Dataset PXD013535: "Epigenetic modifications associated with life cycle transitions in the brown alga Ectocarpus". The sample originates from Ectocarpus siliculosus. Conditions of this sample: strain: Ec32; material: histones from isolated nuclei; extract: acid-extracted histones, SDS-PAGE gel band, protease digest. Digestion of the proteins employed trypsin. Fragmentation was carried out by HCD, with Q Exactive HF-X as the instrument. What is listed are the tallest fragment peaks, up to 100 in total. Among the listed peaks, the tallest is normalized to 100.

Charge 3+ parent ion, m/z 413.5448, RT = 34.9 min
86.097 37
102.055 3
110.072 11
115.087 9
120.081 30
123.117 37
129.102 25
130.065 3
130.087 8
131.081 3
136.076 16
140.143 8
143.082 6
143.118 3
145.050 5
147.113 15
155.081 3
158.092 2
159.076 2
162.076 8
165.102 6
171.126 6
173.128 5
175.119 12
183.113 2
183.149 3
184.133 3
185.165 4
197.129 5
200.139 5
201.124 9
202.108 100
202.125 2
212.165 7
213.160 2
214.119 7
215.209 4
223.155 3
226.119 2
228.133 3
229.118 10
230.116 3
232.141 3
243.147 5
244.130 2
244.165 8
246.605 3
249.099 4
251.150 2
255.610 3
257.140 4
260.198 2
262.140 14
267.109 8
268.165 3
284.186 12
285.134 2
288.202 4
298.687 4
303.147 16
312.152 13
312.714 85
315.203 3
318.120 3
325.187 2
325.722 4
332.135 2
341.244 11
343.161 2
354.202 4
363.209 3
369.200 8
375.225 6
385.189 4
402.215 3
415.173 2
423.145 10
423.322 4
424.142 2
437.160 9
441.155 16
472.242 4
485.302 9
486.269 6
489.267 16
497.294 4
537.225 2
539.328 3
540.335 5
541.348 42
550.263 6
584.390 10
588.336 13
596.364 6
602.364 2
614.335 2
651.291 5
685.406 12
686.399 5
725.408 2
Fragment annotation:
147.113	y1 +K
262.140	y2 +D
375.225	y3 +L
489.267	y4 +N
588.336	y5 +V
267.109	b2 +EH
441.155	b3 +C(pam)
651.291	b5 +PI
129.102	y1-H2O
130.087	y1-NH3
244.130	y2-H2O
472.242	y4-NH3
249.099	b2-H2O
423.145	b3-H2O
102.055	a1
86.097	imm L/I
110.072	imm H
Likeliest peptide: EHC(pam)PIVNLDK, 90%
PTMs: propionamide on C3
Calculated monoisotopic mass: 1237.6125 Da
Bond coverage: 7 of 9
Protein: Large ribosomal subunit protein uL15/eL18 domain-containing protein (Esi_0032_0042, D7FX12)
Location: 68-77
Species: Ectocarpus siliculosus